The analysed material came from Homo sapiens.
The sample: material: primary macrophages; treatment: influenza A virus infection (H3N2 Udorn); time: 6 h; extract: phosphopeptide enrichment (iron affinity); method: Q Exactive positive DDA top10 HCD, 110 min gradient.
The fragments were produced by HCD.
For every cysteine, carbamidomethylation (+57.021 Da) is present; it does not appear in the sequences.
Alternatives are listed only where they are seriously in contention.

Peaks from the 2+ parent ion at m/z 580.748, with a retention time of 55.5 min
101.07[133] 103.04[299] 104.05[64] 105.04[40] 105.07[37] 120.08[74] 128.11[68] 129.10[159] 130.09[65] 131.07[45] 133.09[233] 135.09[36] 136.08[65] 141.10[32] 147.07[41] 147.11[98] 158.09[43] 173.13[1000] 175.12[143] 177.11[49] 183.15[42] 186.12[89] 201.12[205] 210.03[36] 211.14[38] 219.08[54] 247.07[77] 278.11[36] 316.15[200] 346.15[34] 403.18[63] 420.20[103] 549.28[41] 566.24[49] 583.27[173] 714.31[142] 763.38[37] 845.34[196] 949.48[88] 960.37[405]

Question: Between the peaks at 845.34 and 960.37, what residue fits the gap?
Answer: The residue matching the gap of 115.03 is aspartate (D), residue mass 115.03.

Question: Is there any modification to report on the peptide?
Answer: No reportable modification.

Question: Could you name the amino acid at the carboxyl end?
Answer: Arginine, i.e. R.

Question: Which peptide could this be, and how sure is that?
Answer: TVDMMYGGMR, confident

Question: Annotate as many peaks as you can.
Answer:
y1	175.12
y4	420.20
y5	583.27
y6	714.31
y7	845.34
y8	960.37
b2	201.12
b3	316.15
y1-NH3	158.09
y3-NH3	346.15
y4-NH3	403.18
y5-NH3	566.24
a2	173.13
internal-DM-CO	219.08
internal-DM	247.07
internal-YGG	278.11
Imm-M	104.05
Imm-Y	136.08

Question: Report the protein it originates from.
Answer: Citrate synthase, mitochondrial (CS, O75390), residues 64 to 73.